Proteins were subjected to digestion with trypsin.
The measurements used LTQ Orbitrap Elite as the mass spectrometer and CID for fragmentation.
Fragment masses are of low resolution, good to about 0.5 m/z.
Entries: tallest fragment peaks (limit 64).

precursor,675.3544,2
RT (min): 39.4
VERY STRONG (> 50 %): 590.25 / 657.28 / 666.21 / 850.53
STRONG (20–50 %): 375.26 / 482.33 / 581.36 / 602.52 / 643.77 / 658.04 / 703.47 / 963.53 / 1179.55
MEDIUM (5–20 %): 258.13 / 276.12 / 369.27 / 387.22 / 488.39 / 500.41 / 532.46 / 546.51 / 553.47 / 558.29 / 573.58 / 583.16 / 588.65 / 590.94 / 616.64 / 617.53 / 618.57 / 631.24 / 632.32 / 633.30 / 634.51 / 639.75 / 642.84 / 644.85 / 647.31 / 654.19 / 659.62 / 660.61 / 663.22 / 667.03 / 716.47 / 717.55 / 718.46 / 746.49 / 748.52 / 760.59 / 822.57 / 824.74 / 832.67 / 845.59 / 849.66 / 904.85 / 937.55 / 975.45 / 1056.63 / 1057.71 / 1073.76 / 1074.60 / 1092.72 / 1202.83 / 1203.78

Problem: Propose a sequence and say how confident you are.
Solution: AVSELM(+15.99)TNIVEK, 99%

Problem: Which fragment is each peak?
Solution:
276.12,y2
369.27,b4-H2O
375.26,y3
387.22,b4
482.33,b5-H2O or y8²⁺
488.39,y4
500.41,b5
581.36,y10-H2O²⁺
590.25,y10²⁺
602.52,y5
647.31,b6
666.21,precursor-H2O²⁺
703.47,y6
748.52,b7
850.53,y7
963.53,y8
975.45,b9
1056.63,b10-H2O
1074.60,b10
1092.72,y9
1179.55,y10
1203.78,b11

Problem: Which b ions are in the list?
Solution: b4, b5, b6, b7, b9, b10 and b11.

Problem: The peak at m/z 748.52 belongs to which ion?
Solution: Assignment for m/z 748.52: b7, i.e. the first 7 residues (AVSELMT), charge 1+.